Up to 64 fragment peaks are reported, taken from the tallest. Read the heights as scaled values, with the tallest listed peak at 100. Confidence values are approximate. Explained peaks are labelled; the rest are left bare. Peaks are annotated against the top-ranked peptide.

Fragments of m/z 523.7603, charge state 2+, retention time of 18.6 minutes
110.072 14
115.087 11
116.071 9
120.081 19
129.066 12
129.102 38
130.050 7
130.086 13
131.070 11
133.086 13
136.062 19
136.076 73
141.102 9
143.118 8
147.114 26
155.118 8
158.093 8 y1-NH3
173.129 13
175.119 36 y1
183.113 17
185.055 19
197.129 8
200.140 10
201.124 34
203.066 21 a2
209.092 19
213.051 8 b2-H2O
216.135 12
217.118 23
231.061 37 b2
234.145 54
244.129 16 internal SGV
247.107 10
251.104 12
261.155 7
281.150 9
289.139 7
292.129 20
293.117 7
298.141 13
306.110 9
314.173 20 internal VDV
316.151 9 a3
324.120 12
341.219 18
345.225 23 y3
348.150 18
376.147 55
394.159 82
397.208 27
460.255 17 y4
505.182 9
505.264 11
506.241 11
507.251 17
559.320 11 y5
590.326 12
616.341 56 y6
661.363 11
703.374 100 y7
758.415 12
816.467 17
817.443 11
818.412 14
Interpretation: DDLSGVDVAR
Confidence in the match: firm, 99%
Calculated mass: 1045.5040 Da | Error: +2.0 ppm | Matched intensity: 28% | Backbone bonds with an ion: 7 of 9 | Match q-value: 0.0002 | Neutral mass: 1045.506 Da | Order not shown by the fragments: V8-A9

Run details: Protease used: trypsin. The peptide ions were fragmented by HCD; the mass spectrometer was Orbitrap Exploris 240.